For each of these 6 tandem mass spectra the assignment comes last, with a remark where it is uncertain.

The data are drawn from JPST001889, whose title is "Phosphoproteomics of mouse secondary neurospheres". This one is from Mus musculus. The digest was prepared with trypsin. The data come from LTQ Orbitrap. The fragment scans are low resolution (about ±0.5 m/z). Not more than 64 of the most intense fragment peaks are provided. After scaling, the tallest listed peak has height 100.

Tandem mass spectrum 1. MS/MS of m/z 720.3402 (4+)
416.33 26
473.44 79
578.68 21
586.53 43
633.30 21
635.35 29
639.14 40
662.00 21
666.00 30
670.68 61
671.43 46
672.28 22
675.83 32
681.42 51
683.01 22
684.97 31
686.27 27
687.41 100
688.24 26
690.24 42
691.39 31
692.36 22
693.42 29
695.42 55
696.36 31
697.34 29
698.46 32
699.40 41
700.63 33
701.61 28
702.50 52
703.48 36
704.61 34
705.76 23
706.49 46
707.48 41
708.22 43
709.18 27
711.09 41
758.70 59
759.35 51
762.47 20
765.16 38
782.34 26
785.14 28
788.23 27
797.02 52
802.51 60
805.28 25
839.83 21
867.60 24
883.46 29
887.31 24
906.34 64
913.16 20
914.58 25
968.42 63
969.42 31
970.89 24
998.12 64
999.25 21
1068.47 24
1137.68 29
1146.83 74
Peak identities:
416.33  y4
473.44  y5
586.53  y6
708.22  y14++
758.70  y15++
Best match: SAEPLANT[+79.9663]VLASETEEEGNAQALGPTAK (35%) / SAEPLANTVLAS[+79.9663]ETEEEGNAQALGPTAK (30%) / S[+79.9663]AEPLANTVLASETEEEGNAQALGPTAK (15%) / SAEPLANTVLASET[+79.9663]EEEGNAQALGPTAK (5%)
The doubt is over which residue is modified.
Organism: Mus musculus

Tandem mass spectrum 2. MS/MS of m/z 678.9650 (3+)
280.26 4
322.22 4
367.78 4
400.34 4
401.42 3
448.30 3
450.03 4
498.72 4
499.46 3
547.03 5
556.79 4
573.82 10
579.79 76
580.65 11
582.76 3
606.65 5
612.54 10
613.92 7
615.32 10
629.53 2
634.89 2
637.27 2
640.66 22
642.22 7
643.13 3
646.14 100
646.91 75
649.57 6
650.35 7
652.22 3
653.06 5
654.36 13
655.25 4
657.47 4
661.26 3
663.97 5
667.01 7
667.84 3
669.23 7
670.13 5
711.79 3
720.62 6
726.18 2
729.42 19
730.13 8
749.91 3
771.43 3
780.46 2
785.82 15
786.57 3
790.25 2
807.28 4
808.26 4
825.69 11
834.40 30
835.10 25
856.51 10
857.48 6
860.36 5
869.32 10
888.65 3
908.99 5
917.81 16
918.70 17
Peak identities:
400.34  y4
579.79  y17-H3PO4+++
612.54  y17+++
646.14  prec-H3PO4+++
657.47  y12++
669.23  y7-H3PO4
729.42  y14++
785.82  y15++
834.40  y16++
917.81  y17++
Best match: SLS[+79.9663]PLSGTTDTKAES[+79.9663]PAGR (85%) / S[+79.9663]LSPLSGTTDTKAES[+79.9663]PAGR (5%)
The doubt is over which residue is modified.
Organism: Mus musculus

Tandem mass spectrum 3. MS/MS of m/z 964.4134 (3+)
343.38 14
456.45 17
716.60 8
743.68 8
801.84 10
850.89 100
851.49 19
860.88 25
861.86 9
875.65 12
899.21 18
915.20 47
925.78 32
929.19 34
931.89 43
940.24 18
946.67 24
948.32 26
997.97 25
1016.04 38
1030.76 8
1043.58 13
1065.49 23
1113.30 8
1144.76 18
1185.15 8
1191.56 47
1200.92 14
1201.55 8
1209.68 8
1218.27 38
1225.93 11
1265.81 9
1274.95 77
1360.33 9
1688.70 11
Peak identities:
343.38  y3
456.45  y4
716.60  y6
801.84  y14-H3PO4++
850.89  y14++
929.19  y15++
931.89  prec-H3PO4+++
946.67  y8
948.32  b9
1016.04  y17++
1030.76  b18++
1043.58  y9
1065.49  y18++
1113.30  y19-H2O++
1144.76  b20++
1191.56  b11
1200.92  y21++
1218.27  b21++
1225.93  b22-H3PO4++
1274.95  b22++ or b23-H3PO4++
Best match: [+42.0106]-MDSDASLVSSRPS[+79.9663]S[+79.9663]PEPDDLFLPAR (95%)
Organism: Mus musculus

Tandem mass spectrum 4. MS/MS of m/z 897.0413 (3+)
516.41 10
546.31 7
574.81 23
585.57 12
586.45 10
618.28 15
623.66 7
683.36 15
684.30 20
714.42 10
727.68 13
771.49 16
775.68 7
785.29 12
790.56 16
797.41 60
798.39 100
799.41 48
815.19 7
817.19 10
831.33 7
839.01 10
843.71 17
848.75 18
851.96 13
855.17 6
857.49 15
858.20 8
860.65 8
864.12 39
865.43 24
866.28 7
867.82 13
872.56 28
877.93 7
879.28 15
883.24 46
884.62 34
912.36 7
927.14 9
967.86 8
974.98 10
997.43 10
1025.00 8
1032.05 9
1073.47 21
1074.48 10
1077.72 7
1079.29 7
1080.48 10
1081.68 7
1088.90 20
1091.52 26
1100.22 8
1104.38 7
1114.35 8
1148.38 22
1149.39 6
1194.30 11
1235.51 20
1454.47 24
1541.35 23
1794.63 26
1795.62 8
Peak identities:
516.41  y4
546.31  y9++
574.81  y10++
618.28  y11++
683.36  y5
727.68  b12++
771.49  b13++
785.29  b7-H3PO4
797.41  y7-H3PO4
798.39  y6
799.41  y6 M+1
848.75  b15++ or b16-H3PO4++
864.12  prec-H3PO4+++
883.24  b7
912.36  y17-H3PO4++
1025.00  y18++
1073.47  y19++ or y9-H2O
1079.29  b9
1091.52  y9
1148.38  y10
1149.39  y10 M+1
1194.30  b10
1235.51  y11
1454.47  b12
1794.63  b16
1795.62  b16 M+1
Best match: TC[+57.0215]DS[+79.9663]PQNPVDFISGPVPDS[+79.9663]PFPR (90%) / T[+79.9663]C[+57.0215]DSPQNPVDFISGPVPDS[+79.9663]PFPR (5%)
The doubt is over which residue is modified.
Organism: Mus musculus

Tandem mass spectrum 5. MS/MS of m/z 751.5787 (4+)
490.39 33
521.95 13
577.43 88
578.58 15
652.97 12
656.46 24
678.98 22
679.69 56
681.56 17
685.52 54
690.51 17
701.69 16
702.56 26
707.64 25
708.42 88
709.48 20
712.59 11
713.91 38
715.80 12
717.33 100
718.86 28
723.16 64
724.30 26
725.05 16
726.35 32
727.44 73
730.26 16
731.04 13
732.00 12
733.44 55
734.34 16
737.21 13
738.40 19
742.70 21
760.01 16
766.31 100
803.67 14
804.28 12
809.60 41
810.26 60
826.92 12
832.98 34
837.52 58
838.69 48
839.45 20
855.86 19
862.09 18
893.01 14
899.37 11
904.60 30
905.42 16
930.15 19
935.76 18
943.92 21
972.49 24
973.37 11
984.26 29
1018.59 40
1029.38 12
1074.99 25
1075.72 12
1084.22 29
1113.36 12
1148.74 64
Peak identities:
490.39  y4
577.43  y5
578.58  y5 M+1
685.52  b21+++
708.42  y6
709.48  y6 M+1
723.16  b22+++
727.44  prec-H3PO4++++
766.31  b23+++
803.67  y15++
837.52  y7
943.92  y18++ or b28+++
972.49  y19++
984.26  b20++
1029.38  y20++
1084.22  b22++
1113.36  y22++
1148.74  b23++
Best match: TPEGRAS[+79.9663]PALGSGHHDGSGDSLEMSSLDR (50%) / T[+79.9663]PEGRASPALGSGHHDGSGDSLEMSSLDR (45%)
The doubt is over which residue is modified.

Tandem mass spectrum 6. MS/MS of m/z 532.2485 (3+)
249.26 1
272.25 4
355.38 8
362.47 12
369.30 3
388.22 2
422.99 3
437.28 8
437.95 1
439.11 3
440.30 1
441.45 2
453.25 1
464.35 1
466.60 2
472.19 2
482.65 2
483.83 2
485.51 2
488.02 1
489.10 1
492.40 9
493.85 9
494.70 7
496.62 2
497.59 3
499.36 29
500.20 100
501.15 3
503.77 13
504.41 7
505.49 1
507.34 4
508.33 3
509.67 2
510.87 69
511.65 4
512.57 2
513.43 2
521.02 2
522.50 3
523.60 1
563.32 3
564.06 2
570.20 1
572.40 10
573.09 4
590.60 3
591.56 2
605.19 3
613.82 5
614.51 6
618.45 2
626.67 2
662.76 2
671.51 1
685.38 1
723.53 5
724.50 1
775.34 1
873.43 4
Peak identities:
272.25  y2
355.38  y6++
362.47  y9+++
369.30  y3
507.34  b9-H3PO4++
563.32  y5-H2O
Best match: T[+79.9663]TDLSC[+57.0215]KKPDPPR (40%) / TTDLS[+79.9663]C[+57.0215]KKPDPPR (20%) / TT[+79.9663]DLSC[+57.0215]KKPDPPR (20%)
The doubt is over which residue is modified.
Organism: Mus musculus